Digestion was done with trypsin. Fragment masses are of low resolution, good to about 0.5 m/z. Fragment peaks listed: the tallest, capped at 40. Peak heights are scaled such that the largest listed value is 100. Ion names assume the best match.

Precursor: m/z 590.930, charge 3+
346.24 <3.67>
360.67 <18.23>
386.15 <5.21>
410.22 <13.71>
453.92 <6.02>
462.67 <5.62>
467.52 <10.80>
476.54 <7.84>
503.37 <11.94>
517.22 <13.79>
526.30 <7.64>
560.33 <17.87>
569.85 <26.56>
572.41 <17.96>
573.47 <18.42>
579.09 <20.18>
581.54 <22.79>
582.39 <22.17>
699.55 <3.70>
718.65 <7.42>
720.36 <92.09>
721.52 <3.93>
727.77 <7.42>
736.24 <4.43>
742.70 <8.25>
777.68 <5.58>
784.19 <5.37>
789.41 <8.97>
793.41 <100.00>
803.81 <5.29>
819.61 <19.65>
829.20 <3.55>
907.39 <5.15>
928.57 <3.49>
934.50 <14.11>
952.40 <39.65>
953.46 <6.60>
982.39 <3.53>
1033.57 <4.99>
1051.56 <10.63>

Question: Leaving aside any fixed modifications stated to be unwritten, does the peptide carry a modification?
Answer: Yes, modified as follows: carbamidomethylation on the N-terminus and carbamidomethylation on C10.

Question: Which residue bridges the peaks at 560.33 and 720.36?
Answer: Peak-to-peak difference 160.03; matches cysteine (C) with carbamidomethylation, residue mass 160.03.

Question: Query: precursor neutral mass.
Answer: 1769.768 Da = 3 × (m/z − 1.00728).

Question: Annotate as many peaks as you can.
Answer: 560.33 (y5) | 720.36 (y6) | 360.67 (y6++) | 410.22 (y7++) | 982.39 (y8) | 699.55 (y11++) | 742.70 (y12++) | 793.41 (y13++) | 829.20 (y14++) | 789.41 (b7) | 952.40 (b8) | 1051.56 (b9) | 526.30 (b9++) | 727.77 (b12++) | 934.50 (b8-H2O) | 1033.57 (b9-H2O) | 517.22 (b9-H2O++) | 346.24 (a4) | 721.52 (y6 iso1) | 953.46 (b8 iso1)

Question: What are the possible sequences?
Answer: (cam)-GATSHYDYVC(cam)NEVAK
Chance of being right: 85%